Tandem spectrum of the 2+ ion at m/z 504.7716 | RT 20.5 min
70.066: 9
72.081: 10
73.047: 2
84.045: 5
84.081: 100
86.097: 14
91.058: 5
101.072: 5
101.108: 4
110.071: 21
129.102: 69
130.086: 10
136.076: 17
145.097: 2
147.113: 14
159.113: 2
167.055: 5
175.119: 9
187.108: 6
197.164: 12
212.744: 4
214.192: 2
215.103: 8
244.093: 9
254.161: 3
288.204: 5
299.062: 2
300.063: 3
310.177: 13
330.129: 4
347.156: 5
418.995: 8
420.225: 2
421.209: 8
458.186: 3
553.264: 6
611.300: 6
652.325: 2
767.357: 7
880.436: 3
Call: KIDVDQYK - 99%
PTMs: none; Elemental formula: C45H73N11O15; Cleavages seen: 6 of 7; Residues the ladder does not order: D5-Q6
Ion assignments:
147.113: y1 +K
310.177: y2 +Y
553.264: y4 +DQ
652.325: y5 +V
767.357: y6 +D
880.436: y7 +I
129.102: y1-H2O
130.086: y1-NH3
420.225: y3-H2O
421.209: y3-NH3
101.108: a1
214.192: a2
330.129: internal-DVD
458.186: internal-DVDQ
72.081: immonium V
84.045: immonium Q-NH3
84.081: immonium K-NH3
86.097: immonium L/I
101.072: immonium Q
136.076: immonium Y

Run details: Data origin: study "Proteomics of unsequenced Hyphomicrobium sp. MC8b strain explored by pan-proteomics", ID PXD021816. Material from Hyphomicrobium sp. MC8b was analysed. Sample details: strain: MC8b; material: cells; medium: mineral minimal medium; time: exponential phase; genome: PRJEB40967. Proteins were subjected to digestion with trypsin. MS/MS acquired on Q Exactive HF.